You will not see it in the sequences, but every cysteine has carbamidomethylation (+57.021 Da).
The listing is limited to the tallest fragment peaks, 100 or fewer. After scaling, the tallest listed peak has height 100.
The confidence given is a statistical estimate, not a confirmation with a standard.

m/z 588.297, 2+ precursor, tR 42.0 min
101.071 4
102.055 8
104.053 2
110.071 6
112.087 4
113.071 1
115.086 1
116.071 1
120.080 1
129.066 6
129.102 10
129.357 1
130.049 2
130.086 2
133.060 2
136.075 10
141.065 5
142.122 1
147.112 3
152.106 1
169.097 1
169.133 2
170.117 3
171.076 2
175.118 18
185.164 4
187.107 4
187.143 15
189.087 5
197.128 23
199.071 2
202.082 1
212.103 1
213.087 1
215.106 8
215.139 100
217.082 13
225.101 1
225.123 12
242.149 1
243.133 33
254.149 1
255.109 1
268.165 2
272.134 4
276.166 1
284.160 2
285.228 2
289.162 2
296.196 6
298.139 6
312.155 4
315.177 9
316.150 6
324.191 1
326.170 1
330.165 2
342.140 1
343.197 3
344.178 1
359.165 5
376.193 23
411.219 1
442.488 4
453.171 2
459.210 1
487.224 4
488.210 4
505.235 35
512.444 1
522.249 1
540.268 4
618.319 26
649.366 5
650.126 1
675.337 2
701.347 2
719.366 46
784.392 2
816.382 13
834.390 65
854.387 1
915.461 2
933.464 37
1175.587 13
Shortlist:
- ELVDTIESNR - secure
Molecular formula: C48H82N14O20 | Calculated monoisotopic mass: 1174.5830 Da | Cleavages seen: 8 of 9 | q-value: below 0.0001 | Source protein: Lipoprotein (HMPREF9195_02205, A0AA87NPY4) | Precursor neutral mass: 1174.579 Da | Order taken from the database: E1-L2
Peak labels:
102.055 → a1
112.087 → immonium R-NH3
175.118 → y1
189.087 → internal DT-CO
199.071 → internal DT-H2O
202.082 → internal SN
215.139 → a2
217.082 → internal DT
225.123 → b2-H2O
243.133 → b2
272.134 → y2-NH3
289.162 → y2
298.139 → internal VDT-H2O
312.155 → internal DTI-H2O
316.150 → internal VDT
324.191 → b3-H2O
326.170 → internal TIE-H2O
330.165 → internal DTI
344.178 → internal TIE
359.165 → y3-NH3
376.193 → y3
459.210 → internal DTIE
487.224 → y4-H2O
488.210 → y4-NH3
505.235 → y4
540.268 → b5-H2O
618.319 → y5
719.366 → y6
816.382 → y7-H2O
834.390 → y7
933.464 → y8
1175.587 → precursor

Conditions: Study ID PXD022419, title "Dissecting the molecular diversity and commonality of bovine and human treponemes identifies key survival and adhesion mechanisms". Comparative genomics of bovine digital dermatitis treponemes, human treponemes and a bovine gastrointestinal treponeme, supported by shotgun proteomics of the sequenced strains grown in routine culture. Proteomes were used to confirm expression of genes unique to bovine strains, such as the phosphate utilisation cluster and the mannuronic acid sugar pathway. Enzyme used for proteolysis: trypsin. What were the spectra measured on? Q Exactive.